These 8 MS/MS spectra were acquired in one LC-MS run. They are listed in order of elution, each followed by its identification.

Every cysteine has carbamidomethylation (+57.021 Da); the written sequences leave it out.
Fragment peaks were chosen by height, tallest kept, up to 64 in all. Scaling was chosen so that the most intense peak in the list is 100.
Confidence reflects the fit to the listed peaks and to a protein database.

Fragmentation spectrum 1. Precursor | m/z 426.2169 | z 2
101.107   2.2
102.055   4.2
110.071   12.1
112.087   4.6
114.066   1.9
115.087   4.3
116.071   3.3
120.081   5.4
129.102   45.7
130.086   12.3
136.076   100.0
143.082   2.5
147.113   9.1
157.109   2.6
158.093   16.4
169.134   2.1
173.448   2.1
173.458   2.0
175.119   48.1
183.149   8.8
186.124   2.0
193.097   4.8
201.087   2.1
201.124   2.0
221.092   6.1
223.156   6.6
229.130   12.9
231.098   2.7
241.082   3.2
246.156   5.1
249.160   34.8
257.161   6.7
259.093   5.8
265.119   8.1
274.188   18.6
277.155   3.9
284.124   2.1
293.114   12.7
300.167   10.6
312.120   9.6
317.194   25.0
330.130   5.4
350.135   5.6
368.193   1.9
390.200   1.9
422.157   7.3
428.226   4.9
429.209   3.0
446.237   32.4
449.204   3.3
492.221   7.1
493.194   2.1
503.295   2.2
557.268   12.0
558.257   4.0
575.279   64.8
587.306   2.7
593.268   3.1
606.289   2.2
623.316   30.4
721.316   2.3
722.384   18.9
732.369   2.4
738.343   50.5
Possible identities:
1. IYEEAAR	confident
Modified residues: none | Precursor error: +0.9 ppm | Matched intensity: 68% | Bonds covered: 6 of 6 | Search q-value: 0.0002
Peak labels: 136.076 Y immonium | 575.279 y(5) | 738.343 y(6) | 175.119 y(1) | 249.160 a(2) | 446.237 y(4) | 317.194 y(3) | 158.093 y(1)-NH3 | 229.130 y(2)-NH3 | 293.114 internal YE | 557.268 y(5)-H2O | 300.167 y(3)-NH3 | 312.120 internal EEA-H2O | 265.119 internal YE-CO | 422.157 internal YEE | 259.093 internal EE | 330.130 internal EEA | 246.156 y(2) | 428.226 y(4)-H2O | 112.087 R-NH3 immonium | 115.087 internal AA-CO | 102.055 E immonium | 558.257 y(5)-NH3 | 277.155 b(2) | 241.082 internal EE-H2O | 429.209 y(4)-NH3 | 231.098 internal EE-CO | 157.109 y(1)-H2O | 143.082 internal AA | 721.316 y(6)-NH3 | 201.087 internal EA | 493.194 internal YEEA

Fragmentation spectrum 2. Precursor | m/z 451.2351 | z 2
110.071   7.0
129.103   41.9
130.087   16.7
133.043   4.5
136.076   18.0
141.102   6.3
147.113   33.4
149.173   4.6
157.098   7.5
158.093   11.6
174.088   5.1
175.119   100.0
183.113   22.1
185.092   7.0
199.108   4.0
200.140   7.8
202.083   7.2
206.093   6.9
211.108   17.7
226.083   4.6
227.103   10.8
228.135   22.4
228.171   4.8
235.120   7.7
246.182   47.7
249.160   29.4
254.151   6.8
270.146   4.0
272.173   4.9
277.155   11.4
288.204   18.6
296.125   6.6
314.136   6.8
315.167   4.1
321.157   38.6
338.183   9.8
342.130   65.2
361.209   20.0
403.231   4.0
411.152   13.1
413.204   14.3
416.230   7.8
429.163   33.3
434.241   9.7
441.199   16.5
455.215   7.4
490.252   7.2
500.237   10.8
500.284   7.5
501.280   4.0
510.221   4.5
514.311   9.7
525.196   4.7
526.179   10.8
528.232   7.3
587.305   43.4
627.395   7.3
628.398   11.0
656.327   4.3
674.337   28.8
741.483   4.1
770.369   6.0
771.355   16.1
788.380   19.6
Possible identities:
1. INSPEDVK	confident
Modified residues: none | Precursor error: +0.4 ppm | Matched intensity: 49% | Bonds covered: 7 of 7 | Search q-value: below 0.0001
Peak labels: 342.130 internal PED | 246.182 y(2) | 587.305 y(5) | 129.103 y(1)-H2O | 147.113 y(1) | 429.163 internal SPED | 674.337 y(6) | 228.135 b(2) | 361.209 y(3) | 788.380 y(7) | 211.108 b(2)-NH3 | 130.087 y(1)-NH3 | 441.199 internal PEDV | 771.355 y(7)-NH3 | 200.140 a(2) | 490.252 y(4) | 314.136 internal SPE | 296.125 internal SPE-H2O | 770.369 y(7)-H2O | 228.171 y(2)-H2O | 656.327 y(6)-H2O | 315.167 b(3)

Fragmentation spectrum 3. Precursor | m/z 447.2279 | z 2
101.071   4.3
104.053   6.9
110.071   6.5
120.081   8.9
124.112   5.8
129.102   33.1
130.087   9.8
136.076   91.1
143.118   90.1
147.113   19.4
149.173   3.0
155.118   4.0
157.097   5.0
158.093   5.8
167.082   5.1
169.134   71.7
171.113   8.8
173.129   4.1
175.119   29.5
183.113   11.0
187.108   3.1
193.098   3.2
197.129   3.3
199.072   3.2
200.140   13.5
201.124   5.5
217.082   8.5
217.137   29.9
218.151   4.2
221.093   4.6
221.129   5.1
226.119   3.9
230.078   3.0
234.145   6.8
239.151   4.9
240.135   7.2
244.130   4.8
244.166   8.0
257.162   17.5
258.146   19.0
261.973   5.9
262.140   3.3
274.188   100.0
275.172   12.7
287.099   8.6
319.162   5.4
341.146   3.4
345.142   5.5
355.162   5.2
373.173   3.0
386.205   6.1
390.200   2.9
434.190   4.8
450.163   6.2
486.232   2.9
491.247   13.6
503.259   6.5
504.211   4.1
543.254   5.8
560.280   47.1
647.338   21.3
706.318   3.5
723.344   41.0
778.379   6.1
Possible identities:
1. GIYGNDVR	confident
Modified residues: none | Precursor error: +1.1 ppm | Matched intensity: 52% | Bonds covered: 5 of 7 | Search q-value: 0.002
Peak labels: 274.188 y(2) | 136.076 Y immonium | 143.118 a(2) | 560.280 y(5) | 723.344 y(6) | 175.119 y(1) | 257.162 y(2)-NH3 | 171.113 b(2) | 287.099 internal GND | 503.259 y(4) | 450.163 internal YGND | 158.093 y(1)-NH3 | 543.254 y(5)-NH3 | 221.093 internal YG | 706.318 y(6)-NH3 | 193.098 internal YG-CO | 230.078 internal ND | 486.232 y(4)-NH3

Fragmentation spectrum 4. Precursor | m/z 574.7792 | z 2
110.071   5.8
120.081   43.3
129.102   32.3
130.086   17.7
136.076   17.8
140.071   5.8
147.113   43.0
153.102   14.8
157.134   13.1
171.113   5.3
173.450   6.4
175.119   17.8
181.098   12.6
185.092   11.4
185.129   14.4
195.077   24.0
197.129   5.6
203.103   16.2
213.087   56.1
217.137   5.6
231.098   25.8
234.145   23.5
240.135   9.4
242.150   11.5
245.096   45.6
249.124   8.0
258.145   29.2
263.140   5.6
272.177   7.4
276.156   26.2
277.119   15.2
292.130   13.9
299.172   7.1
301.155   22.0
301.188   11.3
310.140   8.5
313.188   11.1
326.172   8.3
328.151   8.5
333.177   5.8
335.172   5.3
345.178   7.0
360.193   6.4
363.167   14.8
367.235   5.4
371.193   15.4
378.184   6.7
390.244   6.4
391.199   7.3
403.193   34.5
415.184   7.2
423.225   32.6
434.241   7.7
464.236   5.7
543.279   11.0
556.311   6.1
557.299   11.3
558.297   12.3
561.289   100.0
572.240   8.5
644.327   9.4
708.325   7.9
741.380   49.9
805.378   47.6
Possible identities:
1. ETIPM(ox)PTESK	confident
Modified residues: oxidation on M5 | Precursor error: +0.7 ppm | Matched intensity: 52% | Bonds covered: 7 of 9 | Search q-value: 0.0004
Peak labels: 561.289 y(5) | 213.087 b(2)-H2O | 741.380 y(7)-CH4SO | 805.378 y(7) | 147.113 y(1) | 403.193 y(7)++ | 423.225 b(4)-H2O | 129.102 y(1)-H2O | 231.098 b(2) | 234.145 y(2) | 130.086 y(1)-NH3 | 203.103 a(2) | 371.193 y(7)-CH4SO++ | 543.279 y(5)-H2O | 644.327 y(6)-CH4SO | 572.240 internal PM(ox)PTE | 328.151 internal PTE | 310.140 internal PTE-H2O | 326.172 b(3)-H2O | 708.325 y(6) | 415.184 internal PTES | 345.178 y(3)-H2O | 464.236 y(4)

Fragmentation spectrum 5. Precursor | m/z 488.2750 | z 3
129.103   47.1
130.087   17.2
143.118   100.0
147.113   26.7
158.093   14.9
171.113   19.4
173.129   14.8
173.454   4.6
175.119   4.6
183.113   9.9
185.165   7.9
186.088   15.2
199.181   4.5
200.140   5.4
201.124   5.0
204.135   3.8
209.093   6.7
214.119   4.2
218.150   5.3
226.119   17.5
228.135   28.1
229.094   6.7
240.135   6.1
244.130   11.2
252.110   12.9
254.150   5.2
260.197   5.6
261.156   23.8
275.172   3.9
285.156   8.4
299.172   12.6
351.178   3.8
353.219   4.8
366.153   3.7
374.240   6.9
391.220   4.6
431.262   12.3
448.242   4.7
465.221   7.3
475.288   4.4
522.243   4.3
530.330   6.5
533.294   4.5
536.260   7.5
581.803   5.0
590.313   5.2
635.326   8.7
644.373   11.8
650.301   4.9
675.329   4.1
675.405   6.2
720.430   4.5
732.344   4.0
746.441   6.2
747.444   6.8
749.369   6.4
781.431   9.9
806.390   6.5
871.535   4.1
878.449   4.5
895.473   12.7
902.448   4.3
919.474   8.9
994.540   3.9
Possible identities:
1. GIINAVNHNVGINK	confident
Modified residues: none | Precursor error: -1.4 ppm | Matched intensity: 69% | Bonds covered: 12 of 13 | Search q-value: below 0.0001
Peak labels: 143.118 a(2) | 129.103 y(1)-H2O | 228.135 internal IN | 147.113 y(1) | 261.156 y(2) | 171.113 b(2) | 130.087 y(1)-NH3 | 186.088 internal NA | 158.093 internal NA-CO | 252.110 internal NH | 895.473 y(8) | 299.172 internal INA | 431.262 y(4) | 644.373 y(6) | 244.130 y(2)-NH3 | 781.431 y(7) | 285.156 internal NAV | 465.221 internal VNHN | 374.240 y(3) | 530.330 y(5) | 200.140 internal IN-CO | 590.313 y(11)++ | 581.803 y(11)-NH3++ | 448.242 y(8)++ | 391.220 y(7)++ | 878.449 y(8)-NH3 | 533.294 y(10)++ | 214.119 internal VN | 994.540 y(9) | 351.178 internal VNH | 366.153 internal NHN

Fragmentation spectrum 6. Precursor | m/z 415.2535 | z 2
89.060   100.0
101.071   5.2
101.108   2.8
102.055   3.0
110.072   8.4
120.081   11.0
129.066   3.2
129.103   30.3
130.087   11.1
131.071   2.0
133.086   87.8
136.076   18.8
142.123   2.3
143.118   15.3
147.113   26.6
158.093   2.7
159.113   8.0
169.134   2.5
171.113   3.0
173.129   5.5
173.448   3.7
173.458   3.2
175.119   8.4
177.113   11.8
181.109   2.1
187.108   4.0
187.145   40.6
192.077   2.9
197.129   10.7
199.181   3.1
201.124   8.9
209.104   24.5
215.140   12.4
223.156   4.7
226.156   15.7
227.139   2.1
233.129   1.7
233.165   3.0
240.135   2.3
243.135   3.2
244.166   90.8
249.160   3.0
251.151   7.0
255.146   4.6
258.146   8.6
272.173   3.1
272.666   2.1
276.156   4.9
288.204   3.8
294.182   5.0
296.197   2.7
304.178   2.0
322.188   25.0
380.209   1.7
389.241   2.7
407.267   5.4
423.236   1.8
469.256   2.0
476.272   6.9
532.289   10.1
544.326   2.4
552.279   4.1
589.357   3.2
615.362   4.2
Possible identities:
1. TLAHLFK	fairly confident
Modified residues: none | Precursor error: +8.0 ppm | Matched intensity: 24% | Bonds covered: 5 of 6 | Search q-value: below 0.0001
Peak labels: 187.145 a(2) | 129.103 y(1)-H2O | 147.113 y(1) | 215.140 b(2) | 130.087 y(1)-NH3 | 120.081 F immonium | 197.129 b(2)-H2O | 110.072 H immonium | 407.267 y(3) | 294.182 y(2) | 615.362 y(5) | 101.108 K immonium | 544.326 y(4) | 272.666 y(4)++ | 423.236 b(4)

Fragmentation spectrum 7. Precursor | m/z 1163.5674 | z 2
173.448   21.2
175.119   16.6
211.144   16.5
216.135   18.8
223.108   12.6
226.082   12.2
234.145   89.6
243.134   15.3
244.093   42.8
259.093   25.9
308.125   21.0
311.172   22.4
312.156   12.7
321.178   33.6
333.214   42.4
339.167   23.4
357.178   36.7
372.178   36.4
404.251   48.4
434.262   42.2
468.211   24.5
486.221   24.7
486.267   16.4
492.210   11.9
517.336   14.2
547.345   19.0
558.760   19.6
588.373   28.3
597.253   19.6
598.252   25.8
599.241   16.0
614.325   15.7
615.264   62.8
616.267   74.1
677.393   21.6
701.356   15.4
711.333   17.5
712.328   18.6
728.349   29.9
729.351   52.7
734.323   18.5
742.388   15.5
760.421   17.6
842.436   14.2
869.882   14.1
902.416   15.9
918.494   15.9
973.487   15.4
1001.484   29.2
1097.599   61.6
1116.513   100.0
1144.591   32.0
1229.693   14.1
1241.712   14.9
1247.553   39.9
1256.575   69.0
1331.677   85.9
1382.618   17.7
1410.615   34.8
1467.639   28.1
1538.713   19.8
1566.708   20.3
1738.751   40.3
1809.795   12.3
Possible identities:
1. SLREQGACVDMYGVGDAIAVSK	confident
Modified residues: only the fixed ones | Precursor error: +4.7 ppm | Matched intensity: 42% | Bonds covered: 15 of 21 | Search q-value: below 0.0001
Peak labels: 1116.513 b(10) | 234.145 y(2) | 404.251 y(4) | 244.093 internal GDA | 333.214 y(3) | 1738.751 b(16) | 1247.553 b(11) | 357.178 internal GDAI | 1410.615 b(12) | 1001.484 b(9) | 588.373 y(6) | 1467.639 b(13) | 1566.708 b(14) | 1538.713 a(14) | 216.135 y(2)-H2O | 734.323 b(13)++ | 1382.618 a(12) | 760.421 y(8) | 486.267 b(4) | 902.416 b(8) | 614.325 b(5) | 742.388 b(7) | 973.487 a(9) | 517.336 y(5) | 869.882 b(16)++ | 1809.795 b(17)

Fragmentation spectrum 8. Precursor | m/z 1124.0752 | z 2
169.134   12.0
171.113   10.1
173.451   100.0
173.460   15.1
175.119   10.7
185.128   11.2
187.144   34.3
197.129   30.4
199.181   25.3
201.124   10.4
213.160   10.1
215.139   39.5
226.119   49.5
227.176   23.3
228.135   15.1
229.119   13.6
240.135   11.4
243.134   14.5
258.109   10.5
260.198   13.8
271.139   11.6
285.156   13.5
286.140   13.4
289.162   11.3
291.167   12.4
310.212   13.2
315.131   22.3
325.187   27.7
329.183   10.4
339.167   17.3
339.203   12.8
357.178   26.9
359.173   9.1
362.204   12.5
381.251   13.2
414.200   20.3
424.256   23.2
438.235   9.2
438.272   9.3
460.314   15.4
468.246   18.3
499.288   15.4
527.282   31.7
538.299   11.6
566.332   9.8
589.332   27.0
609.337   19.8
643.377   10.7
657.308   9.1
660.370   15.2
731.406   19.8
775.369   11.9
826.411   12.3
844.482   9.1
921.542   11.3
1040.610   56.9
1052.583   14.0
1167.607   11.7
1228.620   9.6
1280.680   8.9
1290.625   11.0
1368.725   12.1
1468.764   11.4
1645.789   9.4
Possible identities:
1. TLVGNYMTSLDMGGFSISLLK	fairly confident
Modified residues: none | Precursor error: +1.4 ppm | Matched intensity: 18% | Bonds covered: 8 of 20 | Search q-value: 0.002
Peak labels: 215.139 b(2) | 187.144 a(2) | 197.129 b(2)-H2O | 468.246 b(5)-NH3 | 460.314 y(4) | 1052.583 y(10) | 260.198 y(2) | 1167.607 y(11) | 1468.764 y(14) | 921.542 y(9) | 1280.680 y(12)

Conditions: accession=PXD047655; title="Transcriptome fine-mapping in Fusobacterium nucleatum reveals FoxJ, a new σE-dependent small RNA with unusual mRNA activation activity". Material from Fusobacterium nucleatum subsp. nucleatum ATCC 23726 was analysed. Sample conditions: strain: ATCC 23726; material: cells; genome: NZ_CP028109.1. Digestion of the proteins employed trypsin. Spectra were acquired by HCD fragmentation; the instrument was Orbitrap Fusion.